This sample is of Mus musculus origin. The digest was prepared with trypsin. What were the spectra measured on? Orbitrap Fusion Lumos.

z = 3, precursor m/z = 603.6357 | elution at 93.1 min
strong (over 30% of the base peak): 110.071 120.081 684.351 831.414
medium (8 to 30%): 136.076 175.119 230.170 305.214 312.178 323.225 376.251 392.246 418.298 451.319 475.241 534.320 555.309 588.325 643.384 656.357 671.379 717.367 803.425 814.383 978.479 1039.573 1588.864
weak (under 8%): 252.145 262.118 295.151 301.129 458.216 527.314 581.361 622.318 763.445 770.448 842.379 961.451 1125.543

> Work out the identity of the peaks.
m/z 175.119: y1 +R
m/z 312.178: y2 +H
m/z 475.241: y3 +Y
m/z 588.325: y4 +L
m/z 717.367: y5 +E
m/z 1125.543: y8 +FFN
m/z 392.246: b1 +[TMTpro]-S
m/z 555.309: b2 +Y
m/z 684.351: b3 +E
m/z 831.414: b4 +F
m/z 978.479: b5 +F
m/z 295.151: y2-NH3
m/z 458.216: y3-NH3
m/z 814.383: y6-NH3
m/z 961.451: y7-NH3
m/z 527.314: a2
m/z 656.357: a3
m/z 803.425: a4
m/z 262.118: internal-FN
m/z 301.129: internal-YH
m/z 110.071: H immonium
m/z 120.081: F immonium
m/z 136.076: Y immonium
m/z 305.214: tag ion

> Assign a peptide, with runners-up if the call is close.
[TMTpro]-SYEFFNELYHR
Chance of being right: 0.99

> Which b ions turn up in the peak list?
b1, b2, b3, b4 and b5.

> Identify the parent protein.
DnaJ heat shock protein family (Hsp40) member C13 (Dnajc13, D4AFX7), residues 855 to 865.

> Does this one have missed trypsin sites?
No, none.

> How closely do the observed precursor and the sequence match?
Theoretical m/z = 603.6358, thus error = -0.1 ppm.